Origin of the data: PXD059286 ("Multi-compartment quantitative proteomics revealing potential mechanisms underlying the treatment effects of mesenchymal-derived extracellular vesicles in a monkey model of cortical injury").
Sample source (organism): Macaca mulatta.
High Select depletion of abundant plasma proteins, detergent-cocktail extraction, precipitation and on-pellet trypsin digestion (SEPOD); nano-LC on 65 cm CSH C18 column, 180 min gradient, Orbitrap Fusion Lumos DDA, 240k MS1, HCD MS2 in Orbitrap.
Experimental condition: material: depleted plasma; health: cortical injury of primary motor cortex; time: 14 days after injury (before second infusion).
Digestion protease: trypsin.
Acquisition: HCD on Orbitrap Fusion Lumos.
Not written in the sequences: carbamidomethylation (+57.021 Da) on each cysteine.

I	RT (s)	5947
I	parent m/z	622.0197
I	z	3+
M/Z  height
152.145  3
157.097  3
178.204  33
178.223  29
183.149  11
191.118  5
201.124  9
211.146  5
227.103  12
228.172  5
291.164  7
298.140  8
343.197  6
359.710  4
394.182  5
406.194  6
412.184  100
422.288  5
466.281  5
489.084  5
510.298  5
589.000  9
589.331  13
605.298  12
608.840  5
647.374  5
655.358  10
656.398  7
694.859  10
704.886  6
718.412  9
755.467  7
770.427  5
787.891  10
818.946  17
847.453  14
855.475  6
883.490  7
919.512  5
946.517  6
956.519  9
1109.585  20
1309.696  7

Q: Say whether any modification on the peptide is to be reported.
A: None to report.

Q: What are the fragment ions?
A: 211.15 b2-NH3 | 228.17 b2 | 291.16 y3 | 343.20 b3 | 359.71 y7++ | 406.19 y4 | 589.00 y16+++ | 589.33 y16+++ iso1 | 647.37 y6 | 655.36 y12++ | 656.40 b6 | 704.89 y13++ | 718.41 y7 | 755.47 b7 | 818.95 y15++ | 847.45 y8 | 946.52 y9 | 1109.59 y10 | 1309.70 y12

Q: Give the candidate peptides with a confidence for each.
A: VKDLVTVYVEALKDSGK
How sure: 99%